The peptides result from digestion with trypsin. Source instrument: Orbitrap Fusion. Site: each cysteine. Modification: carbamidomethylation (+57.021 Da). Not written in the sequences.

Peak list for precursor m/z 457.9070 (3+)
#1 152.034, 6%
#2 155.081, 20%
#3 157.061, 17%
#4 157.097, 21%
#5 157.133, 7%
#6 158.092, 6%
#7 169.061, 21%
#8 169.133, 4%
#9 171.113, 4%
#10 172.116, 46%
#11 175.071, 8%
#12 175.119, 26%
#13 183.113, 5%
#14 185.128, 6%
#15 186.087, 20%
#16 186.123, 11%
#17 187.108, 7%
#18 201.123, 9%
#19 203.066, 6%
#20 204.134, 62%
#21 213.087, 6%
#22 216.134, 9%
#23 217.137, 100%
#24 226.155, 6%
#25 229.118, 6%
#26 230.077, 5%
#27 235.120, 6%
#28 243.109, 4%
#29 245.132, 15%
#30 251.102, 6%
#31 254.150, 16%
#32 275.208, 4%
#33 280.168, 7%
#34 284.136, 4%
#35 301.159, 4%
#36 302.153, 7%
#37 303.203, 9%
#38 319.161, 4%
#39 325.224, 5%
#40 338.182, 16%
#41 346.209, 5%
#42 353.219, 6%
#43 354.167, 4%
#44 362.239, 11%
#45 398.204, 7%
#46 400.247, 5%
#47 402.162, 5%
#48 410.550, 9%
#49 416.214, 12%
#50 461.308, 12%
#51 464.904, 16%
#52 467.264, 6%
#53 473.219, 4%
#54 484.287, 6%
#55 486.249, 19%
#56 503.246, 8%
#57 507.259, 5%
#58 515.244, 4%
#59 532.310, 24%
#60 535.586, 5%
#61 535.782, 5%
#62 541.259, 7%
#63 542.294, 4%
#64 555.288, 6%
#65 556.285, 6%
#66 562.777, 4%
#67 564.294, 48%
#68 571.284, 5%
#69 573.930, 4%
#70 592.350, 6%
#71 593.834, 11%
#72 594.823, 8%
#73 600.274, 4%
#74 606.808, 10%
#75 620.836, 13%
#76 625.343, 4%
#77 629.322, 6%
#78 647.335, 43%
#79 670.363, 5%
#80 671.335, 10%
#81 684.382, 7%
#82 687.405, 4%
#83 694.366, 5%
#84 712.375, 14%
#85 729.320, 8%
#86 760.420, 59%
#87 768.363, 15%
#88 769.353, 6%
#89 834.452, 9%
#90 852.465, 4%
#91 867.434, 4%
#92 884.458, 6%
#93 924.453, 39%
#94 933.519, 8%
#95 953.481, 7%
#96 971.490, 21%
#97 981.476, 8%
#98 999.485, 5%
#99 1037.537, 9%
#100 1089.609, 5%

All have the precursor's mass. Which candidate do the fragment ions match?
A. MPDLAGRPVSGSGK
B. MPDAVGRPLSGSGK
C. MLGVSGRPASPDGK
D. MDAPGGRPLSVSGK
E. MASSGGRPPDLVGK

(C)
Matched b and y ions per candidate: 2 for A, 2 for B, 13 for C, 3 for D and 3 for E.

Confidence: 0.99
Peak annotations:
ion	m/z
y2-H2O	186.12
y2-NH3	187.11
y2	204.13
a2	217.14
b2	245.13
b3	302.15
y3	319.16
y4-H2O	398.20
y4	416.21
y10++	486.25
y5	503.25
y11++	535.78
y12-H2O++	555.29
y12++	564.29
y13++	620.84
y7	671.34
y9-NH3	867.43
y9	884.46
y10-H2O	953.48
y10	971.49
Likely also present: GVLDTQGVK [z=2] - b2 157.10, y3 303.20, y5 532.31, y6 647.34, y7 760.42